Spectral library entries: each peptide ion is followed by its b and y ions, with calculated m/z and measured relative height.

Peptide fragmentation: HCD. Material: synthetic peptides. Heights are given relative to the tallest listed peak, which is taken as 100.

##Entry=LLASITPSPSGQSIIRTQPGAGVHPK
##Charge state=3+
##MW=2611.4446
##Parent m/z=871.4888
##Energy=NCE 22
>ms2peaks
227.1754 ; intensité 10 [b2]
244.1656 ; intensité 2 [y2]
298.2125 ; intensité 5 [b3]
385.2445 ; intensité 10 [b4]
498.3286 ; intensité 8 [b5]
599.3763 ; intensité 10 [b6]
915.5027 ; intensité 7 [y18++]
959.0187 ; intensité 3 [y19++]
1007.5450 ; intensité 100 [y20++]
1058.0688 ; intensité 47 [y21++]
1114.6110 ; intensité 8 [y22++]
1158.1270 ; intensité 8 [y23++]
1193.6455 ; intensité 7 [y24++]
END

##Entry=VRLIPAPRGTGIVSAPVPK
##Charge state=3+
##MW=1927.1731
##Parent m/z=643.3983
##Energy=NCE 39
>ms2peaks
147.1128 ; intensité 75 [y1]
244.1656 ; intensité 100 [y2]
256.1768 ; intensité 12 [b2]
482.3449 ; intensité 8 [b4]
559.8433 ; intensité 12 [b11++]
598.3559 ; intensité 4 [y6]
616.3853 ; intensité 27 [b12++]
665.9195 ; intensité 11 [b13++]
709.4355 ; intensité 31 [b14++]
744.9541 ; intensité 36 [b15++]
793.4805 ; intensité 24 [b16++]
843.0147 ; intensité 11 [b17++]
END

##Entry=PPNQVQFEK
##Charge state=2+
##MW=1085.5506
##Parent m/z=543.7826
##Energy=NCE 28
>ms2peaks
147.1128 ; intensité 28 [y1]
195.1128 ; intensité 3 [b2]
276.1554 ; intensité 10 [y2]
309.1557 ; intensité 3 [b3]
423.2238 ; intensité 13 [y3]
437.2143 ; intensité 7 [b4]
446.7298 ; intensité 2 [y7++]
495.2562 ; intensité 100 [y8++]
536.2827 ; intensité 14 [b5]
551.2824 ; intensité 8 [y4]
650.3508 ; intensité 6 [y5]
664.3413 ; intensité 23 [b6]
778.4094 ; intensité 4 [y6]
811.4097 ; intensité 15 [b7]
892.4523 ; intensité 11 [y7]
940.4523 ; intensité 24 [b8]
989.5051 ; intensité 28 [y8]
END

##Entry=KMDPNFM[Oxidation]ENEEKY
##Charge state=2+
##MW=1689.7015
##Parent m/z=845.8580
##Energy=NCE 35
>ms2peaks
182.0812 ; intensité 14 [y1]
260.1427 ; intensité 18 [b2]
310.1761 ; intensité 59 [y2]
375.1697 ; intensité 100 [b3]
439.2187 ; intensité 10 [y3]
568.2613 ; intensité 4 [y4]
586.2654 ; intensité 13 [b5]
626.7523 ; intensité 4 [b10++]
658.7768 ; intensité 4 [y10++]
682.3043 ; intensité 12 [y5]
733.3338 ; intensité 19 [b6]
811.3469 ; intensité 10 [y6]
880.3692 ; intensité 7 [b7]
958.3823 ; intensité 4 [y7]
1009.4117 ; intensité 10 [b8]
1105.4507 ; intensité 7 [y8]
1123.4547 ; intensité 4 [b9]
1219.4935 ; intensité 3 [y9]
1316.5464 ; intensité 10 [y10]
END

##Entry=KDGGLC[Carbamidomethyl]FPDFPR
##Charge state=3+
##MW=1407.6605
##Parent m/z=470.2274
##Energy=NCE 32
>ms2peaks
175.1190 ; intensité 6 [y1]
236.1317 ; intensité 1 [b5++]
244.1292 ; intensité 3 [b2]
272.1717 ; intensité 8 [y2]
301.1506 ; intensité 1 [b3]
316.1635 ; intensité 33 [y5++]
358.1721 ; intensité 5 [b4]
389.6978 ; intensité 2 [y6++]
419.2401 ; intensité 48 [y3]
471.2562 ; intensité 24 [b5]
534.2671 ; intensité 24 [y4]
631.3198 ; intensité 100 [y5]
778.3882 ; intensité 11 [y6]
938.4189 ; intensité 1 [y7]
990.4349 ; intensité 1 [b9]
END

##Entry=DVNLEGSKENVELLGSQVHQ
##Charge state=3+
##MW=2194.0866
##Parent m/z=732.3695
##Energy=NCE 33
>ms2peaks
147.0764 ; intensité 46 [y1]
215.1026 ; intensité 35 [b2]
284.1353 ; intensité 79 [y2]
329.1456 ; intensité 71 [b3]
383.2037 ; intensité 18 [y3]
384.7036 ; intensité 4 [y7++]
441.2456 ; intensité 1 [y8++]
442.2296 ; intensité 17 [b4]
511.2623 ; intensité 6 [y4]
543.7567 ; intensité 9 [b10++]
571.2722 ; intensité 10 [b5]
593.2910 ; intensité 13 [b11++]
598.2944 ; intensité 20 [y5]
628.2937 ; intensité 2 [b6]
655.3158 ; intensité 100 [y6]
657.8123 ; intensité 7 [b12++]
715.3257 ; intensité 5 [b7]
768.3999 ; intensité 41 [y7]
784.4073 ; intensité 3 [y14++]
812.9181 ; intensité 8 [y15++]
877.4394 ; intensité 7 [y16++]
881.4839 ; intensité 24 [y8]
933.9814 ; intensité 4 [y17++]
956.4866 ; intensité 2 [b18++]
972.4633 ; intensité 8 [b9]
991.0029 ; intensité 4 [y18++]
1010.5266 ; intensité 13 [y9]
1086.5062 ; intensité 15 [b10]
1185.5746 ; intensité 5 [b11]
1223.6378 ; intensité 2 [y11]
1314.6172 ; intensité 8 [b12]
1427.7013 ; intensité 2 [b13]
END

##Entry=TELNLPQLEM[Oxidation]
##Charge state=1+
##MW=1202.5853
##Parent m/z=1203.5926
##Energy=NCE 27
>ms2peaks
166.0532 ; intensité 1 [y1]
231.0975 ; intensité 1 [b2]
295.0958 ; intensité 1 [y2]
344.1816 ; intensité 2 [b3]
408.1799 ; intensité 6 [y3]
458.2245 ; intensité 6 [b4]
571.3086 ; intensité 10 [b5]
633.2913 ; intensité 100 [y5]
668.3614 ; intensité 1 [b6]
746.3753 ; intensité 8 [y6]
796.4199 ; intensité 4 [b7]
860.4182 ; intensité 1 [y7]
909.5040 ; intensité 5 [b8]
973.5023 ; intensité 1 [y8]
1038.5466 ; intensité 3 [b9]
END

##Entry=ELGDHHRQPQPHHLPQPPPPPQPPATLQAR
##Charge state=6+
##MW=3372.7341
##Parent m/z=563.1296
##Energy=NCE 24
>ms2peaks
175.1190 ; intensité 1 [y1]
187.6110 ; intensité 1 [y3++]
243.1339 ; intensité 1 [b2]
244.1530 ; intensité 1 [y4++]
246.1561 ; intensité 2 [y2]
294.6768 ; intensité 1 [y5++]
374.2146 ; intensité 8 [y3]
378.7218 ; intensité 7 [y7++]
427.2481 ; intensité 100 [y8++]
478.2325 ; intensité 14 [b12+++]
487.2987 ; intensité 5 [y4]
523.9188 ; intensité 1 [b13+++]
539.8038 ; intensité 3 [y10++]
561.6135 ; intensité 3 [b14+++]
588.3302 ; intensité 18 [y11++]
588.3464 ; intensité 18 [y5]
593.9644 ; intensité 2 [b15+++]
636.6506 ; intensité 65 [b16+++]
636.8566 ; intensité 10 [y12++]
659.3835 ; intensité 5 [y6]
669.0015 ; intensité 7 [b17+++]
685.3830 ; intensité 5 [y13++]
701.3524 ; intensité 6 [b18+++]
733.7034 ; intensité 3 [b19+++]
733.9094 ; intensité 1 [y14++]
756.4363 ; intensité 14 [y7]
766.0543 ; intensité 1 [b20+++]
785.3745 ; intensité 1 [b13++]
841.0914 ; intensité 2 [b22+++]
841.9166 ; intensité 2 [b14++]
853.4890 ; intensité 15 [y8]
954.4722 ; intensité 2 [b16++]
1078.6003 ; intensité 1 [y10]
END

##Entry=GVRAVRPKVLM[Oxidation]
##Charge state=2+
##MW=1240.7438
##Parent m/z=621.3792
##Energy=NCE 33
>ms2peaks
157.0972 ; intensité 8 [b2]
166.0532 ; intensité 100 [y1]
279.1373 ; intensité 12 [y2]
313.1983 ; intensité 16 [b3]
432.7800 ; intensité 15 [b8++]
482.3141 ; intensité 16 [b9++]
538.8562 ; intensité 66 [b10++]
639.4049 ; intensité 10 [b6]
929.5601 ; intensité 12 [y8]
END

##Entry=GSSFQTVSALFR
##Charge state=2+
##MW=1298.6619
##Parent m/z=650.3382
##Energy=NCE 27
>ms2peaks
145.0608 ; intensité 3 [b2]
175.1190 ; intensité 7 [y1]
232.0928 ; intensité 4 [b3]
322.1874 ; intensité 13 [y2]
346.7081 ; intensité 1 [y6++]
379.1612 ; intensité 7 [b4]
435.2714 ; intensité 11 [y3]
461.2613 ; intensité 5 [y8++]
506.3085 ; intensité 17 [y4]
507.2198 ; intensité 7 [b5]
534.7955 ; intensité 5 [y9++]
578.3115 ; intensité 1 [y10++]
593.3406 ; intensité 76 [y5]
608.2675 ; intensité 5 [b6]
692.4090 ; intensité 47 [y6]
707.3359 ; intensité 3 [b7]
793.4567 ; intensité 100 [y7]
865.4050 ; intensité 1 [b9]
921.5153 ; intensité 56 [y8]
978.4891 ; intensité 1 [b10]
1068.5836 ; intensité 8 [y9]
1155.6157 ; intensité 3 [y10]
END

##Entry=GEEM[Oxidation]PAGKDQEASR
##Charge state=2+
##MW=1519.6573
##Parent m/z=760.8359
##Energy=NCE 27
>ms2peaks
175.1190 ; intensité 5 [y1]
187.0713 ; intensité 4 [b2]
316.1139 ; intensité 29 [b3]
333.1881 ; intensité 12 [y3]
463.1493 ; intensité 32 [b4]
529.7649 ; intensité 45 [y10++]
590.2892 ; intensité 21 [y5]
603.2826 ; intensité 50 [y11++]
631.2392 ; intensité 6 [b6]
667.8039 ; intensité 49 [y12++]
705.3162 ; intensité 16 [y6]
732.3252 ; intensité 4 [y13++]
816.3557 ; intensité 4 [b8]
833.4112 ; intensité 5 [y7]
890.4326 ; intensité 28 [y8]
931.3826 ; intensité 14 [b9]
1058.5225 ; intensité 100 [y10]
END

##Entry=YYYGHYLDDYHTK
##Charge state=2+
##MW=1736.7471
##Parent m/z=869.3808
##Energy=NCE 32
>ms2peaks
147.1128 ; intensité 17 [y1]
248.1605 ; intensité 66 [y2]
327.1339 ; intensité 73 [b2]
385.2194 ; intensité 42 [y3]
490.1973 ; intensité 7 [b3]
547.2188 ; intensité 8 [b4]
548.2827 ; intensité 64 [y4]
596.2751 ; intensité 43 [y9++]
624.7858 ; intensité 36 [y10++]
663.3097 ; intensité 29 [y5]
684.2776 ; intensité 45 [b5]
706.3175 ; intensité 49 [y11++]
745.8042 ; intensité 18 [b11++]
778.3366 ; intensité 31 [y6]
787.8492 ; intensité 24 [y12++]
847.3409 ; intensité 39 [b6]
891.4207 ; intensité 65 [y7]
960.4250 ; intensité 15 [b7]
1054.4840 ; intensité 100 [y8]
1075.4520 ; intensité 17 [b8]
1190.4789 ; intensité 63 [b9]
1191.5430 ; intensité 45 [y9]
1248.5643 ; intensité 57 [y10]
1353.5422 ; intensité 56 [b10]
1411.6277 ; intensité 35 [y11]
1490.6012 ; intensité 10 [b11]
END

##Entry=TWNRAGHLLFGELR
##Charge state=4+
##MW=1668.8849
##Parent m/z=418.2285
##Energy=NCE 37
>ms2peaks
175.1190 ; intensité 50 [y1]
275.1368 ; intensité 2 [b7+++]
288.1343 ; intensité 5 [b2]
288.2030 ; intensité 81 [y2]
412.2015 ; intensité 28 [b7++]
417.2456 ; intensité 9 [y3]
468.7436 ; intensité 5 [b8++]
474.2671 ; intensité 65 [y4]
558.2783 ; intensité 3 [b4]
621.3355 ; intensité 100 [y5]
629.3154 ; intensité 2 [b5]
686.3369 ; intensité 24 [b6]
691.8862 ; intensité 2 [y12++]
734.4196 ; intensité 36 [y6]
823.3958 ; intensité 21 [b7]
847.5036 ; intensité 8 [y7]
1112.6211 ; intensité 1 [y10]
END

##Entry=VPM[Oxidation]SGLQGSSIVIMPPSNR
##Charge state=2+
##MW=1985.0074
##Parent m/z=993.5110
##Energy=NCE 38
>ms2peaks
175.1190 ; intensité 21 [y1]
197.1284 ; intensité 5 [b2]
473.2467 ; intensité 15 [y4]
570.2994 ; intensité 100 [y5]
701.3399 ; intensité 26 [y6]
814.4240 ; intensité 20 [y7]
913.4924 ; intensité 20 [y8]
1026.5764 ; intensité 6 [y9]
1073.5295 ; intensité 3 [b11]
1113.6085 ; intensité 10 [y10]
1200.6405 ; intensité 6 [y11]
1257.6620 ; intensité 27 [y12]
1385.7206 ; intensité 14 [y13]
1555.8260 ; intensité 4 [y15]
END